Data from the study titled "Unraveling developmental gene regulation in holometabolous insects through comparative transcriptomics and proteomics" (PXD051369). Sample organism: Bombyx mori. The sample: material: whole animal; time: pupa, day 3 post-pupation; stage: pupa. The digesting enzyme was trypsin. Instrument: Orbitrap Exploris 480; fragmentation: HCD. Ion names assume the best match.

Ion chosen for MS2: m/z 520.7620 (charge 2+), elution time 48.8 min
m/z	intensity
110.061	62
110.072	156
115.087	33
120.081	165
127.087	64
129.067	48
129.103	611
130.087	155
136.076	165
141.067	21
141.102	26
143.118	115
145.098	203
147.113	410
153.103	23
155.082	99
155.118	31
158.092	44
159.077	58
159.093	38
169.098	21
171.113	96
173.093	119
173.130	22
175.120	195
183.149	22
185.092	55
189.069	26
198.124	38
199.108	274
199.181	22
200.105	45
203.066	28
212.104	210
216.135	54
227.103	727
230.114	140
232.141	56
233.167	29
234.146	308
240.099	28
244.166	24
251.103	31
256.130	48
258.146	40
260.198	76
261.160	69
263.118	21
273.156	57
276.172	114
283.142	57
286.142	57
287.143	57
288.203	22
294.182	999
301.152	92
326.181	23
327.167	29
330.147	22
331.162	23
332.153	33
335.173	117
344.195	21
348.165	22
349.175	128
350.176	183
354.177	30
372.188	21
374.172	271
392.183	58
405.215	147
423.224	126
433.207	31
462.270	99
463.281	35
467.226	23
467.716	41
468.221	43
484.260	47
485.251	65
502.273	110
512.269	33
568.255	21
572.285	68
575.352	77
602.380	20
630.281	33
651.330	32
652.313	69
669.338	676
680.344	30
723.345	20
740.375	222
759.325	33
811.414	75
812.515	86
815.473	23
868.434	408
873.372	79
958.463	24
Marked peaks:
120.081 imm F
136.076 imm Y
145.098 a2
155.082 b2-H2O
158.092 y1-NH3
173.093 b2
175.120 y1
200.105 int. GAA
212.104 b3-H2O
230.114 b3
256.130 int. APS
273.156 a4
283.142 b4-H2O
301.152 b4
327.167 int. AAPS
335.173 y5 2+
344.195 a5
354.177 b5-H2O
372.188 b5
468.221 y3-NH3
485.251 y3
572.285 y4
651.330 y5-H2O
652.313 y5-NH3
669.338 y5
723.345 y6-NH3
740.375 y6
811.414 y7
868.434 y8
Peptide matches:
#1 ATGAAPSYFR, probability 99%
Chemical formula: C47H69N13O14
Precursor mass error: +0.7 ppm
Matched intensity: 33%
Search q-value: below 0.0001
Taxon: Bombyx mori
Measured neutral mass: 1039.509 Da
Order taken from the database: A1-T2, Y8-F9